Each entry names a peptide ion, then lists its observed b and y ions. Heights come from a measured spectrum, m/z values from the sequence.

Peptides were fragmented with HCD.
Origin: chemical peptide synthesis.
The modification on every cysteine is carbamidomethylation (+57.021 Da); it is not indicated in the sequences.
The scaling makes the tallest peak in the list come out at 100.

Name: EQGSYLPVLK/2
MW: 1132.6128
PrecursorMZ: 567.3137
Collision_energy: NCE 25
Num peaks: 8
147.113 23 y1
258.108 28 b2
260.197 16 y2
456.318 100 y4
569.402 61 y5
732.465 43 y6
819.497 14 y7
876.519 90 y8

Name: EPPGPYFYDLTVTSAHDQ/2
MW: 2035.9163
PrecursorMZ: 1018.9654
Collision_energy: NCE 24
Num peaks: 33
147.076 1 y1
227.103 6 b2
262.103 1 y2
324.155 2 b3
381.177 1 b4
399.162 10 y3
470.199 7 y4
557.231 18 y5
658.279 41 y6
757.348 16 y7
788.361 3 b7
828.881 22 y14++
857.391 1 y15++
858.395 23 y8
888.417 2 b16++
905.918 100 y16++
945.931 4 b17++
951.425 1 b8
954.444 23 y17++
971.479 11 y9
1066.452 1 b9
1086.506 24 y10
1179.536 1 b10
1249.570 34 y11
1280.583 1 b11
1379.652 2 b12
1396.638 25 y12
1480.699 1 b13
1559.701 3 y13
1638.769 1 b15
1656.754 6 y14
1713.776 5 y15
1810.828 15 y16

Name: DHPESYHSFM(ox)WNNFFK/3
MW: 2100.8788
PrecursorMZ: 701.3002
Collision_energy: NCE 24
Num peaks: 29
147.113 5 y1
253.093 88 b2
294.181 4 y2
433.675 5 b7++
441.250 1 y3
477.191 7 b8++
501.729 1 y7++
550.725 3 b9++
555.293 2 y4
618.779 2 y9++
624.243 3 b10++
669.336 3 y5
687.308 4 y10++
717.283 1 b11++
729.284 2 b6
768.840 1 y11++
774.304 1 b12++
812.356 4 y12++
831.326 5 b13++
855.415 4 y6
866.343 2 b7
876.877 2 y13++
904.860 5 b14++
925.404 100 y14++
978.394 2 b15++
1002.450 4 y7
1149.519 3 y8
1236.551 5 y9
1373.609 1 y10

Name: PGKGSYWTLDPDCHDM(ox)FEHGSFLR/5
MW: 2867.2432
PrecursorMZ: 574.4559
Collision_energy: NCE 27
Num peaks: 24
155.081 3 b2
175.119 4 y1
283.176 6 b3
295.650 2 b6++
358.696 4 y6++
388.690 15 b7++
439.214 7 b8++
517.887 17 y12+++
522.303 2 y4
553.269 21 b10++
579.325 13 y5
588.580 100 y14+++
590.293 8 b6
626.923 36 y15+++
627.782 3 y10++
659.309 6 b12++
664.617 19 y16+++
696.312 4 y11++
698.300 22 y17+++
716.384 6 y6
776.327 7 y12++
877.420 4 b8
882.367 15 y14++
939.880 8 y15++